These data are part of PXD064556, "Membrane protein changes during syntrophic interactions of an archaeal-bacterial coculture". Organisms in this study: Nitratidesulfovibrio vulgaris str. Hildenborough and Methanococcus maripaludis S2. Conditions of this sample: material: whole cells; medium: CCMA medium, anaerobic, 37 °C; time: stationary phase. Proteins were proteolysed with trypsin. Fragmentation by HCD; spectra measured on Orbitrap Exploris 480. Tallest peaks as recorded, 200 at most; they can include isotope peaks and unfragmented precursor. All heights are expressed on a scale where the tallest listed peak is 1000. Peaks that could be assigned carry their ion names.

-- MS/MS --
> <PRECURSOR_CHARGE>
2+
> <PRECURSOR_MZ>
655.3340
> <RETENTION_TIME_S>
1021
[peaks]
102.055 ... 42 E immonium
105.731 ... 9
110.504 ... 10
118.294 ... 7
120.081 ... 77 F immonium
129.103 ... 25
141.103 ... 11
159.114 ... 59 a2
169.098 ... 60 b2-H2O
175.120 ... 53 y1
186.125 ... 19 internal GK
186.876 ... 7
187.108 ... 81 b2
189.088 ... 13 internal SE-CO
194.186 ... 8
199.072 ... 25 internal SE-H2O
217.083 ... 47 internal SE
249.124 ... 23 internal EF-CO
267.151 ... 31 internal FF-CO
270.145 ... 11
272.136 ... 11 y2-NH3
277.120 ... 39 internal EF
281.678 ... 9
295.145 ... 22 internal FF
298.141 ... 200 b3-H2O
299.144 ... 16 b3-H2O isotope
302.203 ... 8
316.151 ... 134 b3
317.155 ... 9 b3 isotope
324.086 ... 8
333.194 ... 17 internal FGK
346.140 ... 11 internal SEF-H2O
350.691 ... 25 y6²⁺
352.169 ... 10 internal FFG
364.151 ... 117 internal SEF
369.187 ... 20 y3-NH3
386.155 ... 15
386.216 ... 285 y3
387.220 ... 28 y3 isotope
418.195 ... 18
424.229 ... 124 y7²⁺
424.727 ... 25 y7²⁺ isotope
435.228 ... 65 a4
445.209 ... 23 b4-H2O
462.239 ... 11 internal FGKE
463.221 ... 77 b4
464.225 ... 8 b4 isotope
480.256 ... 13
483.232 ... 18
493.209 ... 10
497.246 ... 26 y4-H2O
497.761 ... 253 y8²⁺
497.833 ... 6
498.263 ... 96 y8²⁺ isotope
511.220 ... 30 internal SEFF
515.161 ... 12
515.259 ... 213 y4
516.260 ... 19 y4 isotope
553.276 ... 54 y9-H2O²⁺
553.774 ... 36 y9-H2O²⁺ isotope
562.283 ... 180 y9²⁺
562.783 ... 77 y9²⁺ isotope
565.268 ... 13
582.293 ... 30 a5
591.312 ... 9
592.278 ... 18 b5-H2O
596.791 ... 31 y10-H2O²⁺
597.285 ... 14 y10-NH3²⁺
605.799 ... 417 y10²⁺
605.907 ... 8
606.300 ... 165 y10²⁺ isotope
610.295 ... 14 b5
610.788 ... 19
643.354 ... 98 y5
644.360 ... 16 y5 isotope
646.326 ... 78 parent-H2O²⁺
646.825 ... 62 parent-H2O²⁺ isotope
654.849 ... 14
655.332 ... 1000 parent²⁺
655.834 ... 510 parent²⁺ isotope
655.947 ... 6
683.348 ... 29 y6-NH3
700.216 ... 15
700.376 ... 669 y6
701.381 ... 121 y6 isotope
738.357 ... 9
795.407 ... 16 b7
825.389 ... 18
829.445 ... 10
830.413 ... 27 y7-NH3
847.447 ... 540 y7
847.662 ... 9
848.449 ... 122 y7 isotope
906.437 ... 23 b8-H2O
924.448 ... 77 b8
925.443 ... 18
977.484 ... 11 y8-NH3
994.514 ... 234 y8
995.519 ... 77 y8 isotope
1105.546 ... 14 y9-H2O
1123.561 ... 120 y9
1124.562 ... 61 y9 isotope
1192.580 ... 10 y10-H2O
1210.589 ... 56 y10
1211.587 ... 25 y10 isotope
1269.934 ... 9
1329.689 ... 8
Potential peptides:
1) VSEFFGKEPNR [secure, 99%]
Theoretical neutral mass: 1308.6463 Da | Precursor error: +5.5 ppm | Explained intensity: 95% | Backbone bonds with an ion: 9 of 10 | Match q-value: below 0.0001 | Stretches of unproven order: P9-N10